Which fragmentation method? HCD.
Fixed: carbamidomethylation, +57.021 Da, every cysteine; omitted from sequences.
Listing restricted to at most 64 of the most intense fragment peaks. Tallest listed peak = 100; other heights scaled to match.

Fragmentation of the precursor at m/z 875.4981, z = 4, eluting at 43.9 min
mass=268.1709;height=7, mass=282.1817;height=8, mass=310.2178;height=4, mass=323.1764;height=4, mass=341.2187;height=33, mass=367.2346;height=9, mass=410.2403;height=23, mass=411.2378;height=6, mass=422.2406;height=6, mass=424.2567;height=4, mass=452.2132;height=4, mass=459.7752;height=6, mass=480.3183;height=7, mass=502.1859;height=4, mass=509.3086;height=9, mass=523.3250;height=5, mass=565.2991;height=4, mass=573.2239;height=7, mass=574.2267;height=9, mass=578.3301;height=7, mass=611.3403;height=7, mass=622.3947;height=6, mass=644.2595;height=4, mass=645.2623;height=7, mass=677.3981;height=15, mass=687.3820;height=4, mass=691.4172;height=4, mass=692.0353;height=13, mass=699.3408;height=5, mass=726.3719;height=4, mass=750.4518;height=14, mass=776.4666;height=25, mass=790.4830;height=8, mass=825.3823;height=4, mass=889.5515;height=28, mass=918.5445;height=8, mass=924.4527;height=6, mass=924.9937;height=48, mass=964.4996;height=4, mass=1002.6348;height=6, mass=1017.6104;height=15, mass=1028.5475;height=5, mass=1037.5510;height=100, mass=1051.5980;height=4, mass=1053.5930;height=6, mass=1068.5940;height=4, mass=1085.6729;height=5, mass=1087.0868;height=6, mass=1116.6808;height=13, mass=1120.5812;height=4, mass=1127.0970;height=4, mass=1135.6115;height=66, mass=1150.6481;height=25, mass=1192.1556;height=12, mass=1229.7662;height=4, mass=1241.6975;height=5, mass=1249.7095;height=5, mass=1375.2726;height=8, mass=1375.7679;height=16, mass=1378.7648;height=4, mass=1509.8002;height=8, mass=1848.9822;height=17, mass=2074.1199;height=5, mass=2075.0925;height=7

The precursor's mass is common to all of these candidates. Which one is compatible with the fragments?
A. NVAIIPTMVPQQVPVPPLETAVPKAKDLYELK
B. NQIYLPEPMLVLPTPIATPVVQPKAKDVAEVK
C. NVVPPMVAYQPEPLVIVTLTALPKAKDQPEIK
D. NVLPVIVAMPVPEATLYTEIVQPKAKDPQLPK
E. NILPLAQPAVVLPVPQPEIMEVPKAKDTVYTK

Option E: NILPLAQPAVVLPVPQPEIMEVPKAKDTVYTK. The b and y ions that match come to 0 for A, 0 for B, 2 for C, 3 for D and 23 for E.

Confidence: 99%
Matched peaks: {"y5": 611.3403, "y6": 726.3719, "y9": 1053.5930, "y10": 1150.6481, "y11": 1249.7095, "y12": 1378.7648, "y13": 1509.8002, "y16": 1848.9822, "y16(2+)": 924.9937, "y18(2+)": 1037.5510, "y18(3+)": 692.0353, "y19(2+)": 1087.0868, "y20(2+)": 1135.6115, "y21(2+)": 1192.1556, "y22(2+)": 1241.6975, "y25(2+)": 1375.2726, "b3": 341.2187, "b6": 622.3947, "b7": 750.4518, "b9": 918.5445, "b10": 1017.6104, "b11": 1116.6808, "b12": 1229.7662, "y18-H2O(2+)": 1028.5475, "y20-NH3(2+)": 1127.0970, "PLA internal": 282.1817, "PAVV internal": 367.2346, "PLAQ internal": 410.2403, "PVPQ internal": 422.2406, "PQPE internal": 452.2132, "PAVVL internal": 480.3183, "PQPEI internal": 565.2991, "PLAQPA internal": 578.3301, "PEIMEV internal": 699.3408, "y25(2+) 13C": 1375.7679}